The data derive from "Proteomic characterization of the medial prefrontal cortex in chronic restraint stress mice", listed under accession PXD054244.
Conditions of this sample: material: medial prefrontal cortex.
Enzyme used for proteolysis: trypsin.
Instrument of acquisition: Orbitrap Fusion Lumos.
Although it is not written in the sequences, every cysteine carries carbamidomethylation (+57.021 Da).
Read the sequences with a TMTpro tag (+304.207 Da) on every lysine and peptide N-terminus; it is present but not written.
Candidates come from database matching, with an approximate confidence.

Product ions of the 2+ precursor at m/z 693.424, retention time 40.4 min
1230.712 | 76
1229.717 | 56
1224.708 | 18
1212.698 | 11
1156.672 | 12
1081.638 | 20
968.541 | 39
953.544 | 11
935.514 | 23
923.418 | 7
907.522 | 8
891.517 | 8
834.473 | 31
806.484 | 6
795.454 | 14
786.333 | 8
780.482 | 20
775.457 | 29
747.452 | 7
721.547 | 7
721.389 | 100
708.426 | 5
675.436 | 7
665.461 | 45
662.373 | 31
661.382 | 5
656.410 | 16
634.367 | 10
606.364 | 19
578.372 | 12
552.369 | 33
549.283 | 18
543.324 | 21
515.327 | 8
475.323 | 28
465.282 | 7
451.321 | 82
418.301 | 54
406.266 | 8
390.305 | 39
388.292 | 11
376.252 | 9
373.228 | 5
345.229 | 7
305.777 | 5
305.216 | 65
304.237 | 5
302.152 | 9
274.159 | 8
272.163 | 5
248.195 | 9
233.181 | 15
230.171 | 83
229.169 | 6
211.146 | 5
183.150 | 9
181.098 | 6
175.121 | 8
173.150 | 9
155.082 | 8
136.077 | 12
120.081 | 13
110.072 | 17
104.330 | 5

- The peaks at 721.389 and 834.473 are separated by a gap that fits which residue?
  The step is 113.084; leucine or isoleucine (L/I) has residue mass 113.084 and matches it.

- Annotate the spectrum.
  y1 451.321, y2 552.369, y3 665.461, y4 780.482, y6 968.541, b1 418.301, b2 475.323, b3 606.364, b4 721.389, b5 834.473, b6 935.514, a1 390.305, a3 578.372, a5 806.484, a6 907.522, whole tag 305.216

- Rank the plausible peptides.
  LGMDLTK
Reliability: 0.99
Close rivals: none in contention
Further peaks fit a co-eluting peptide: DEILPTTPISEQK (3+), giving b2 549.283, b3 662.373, y3 708.426, b4 775.457, y4 795.454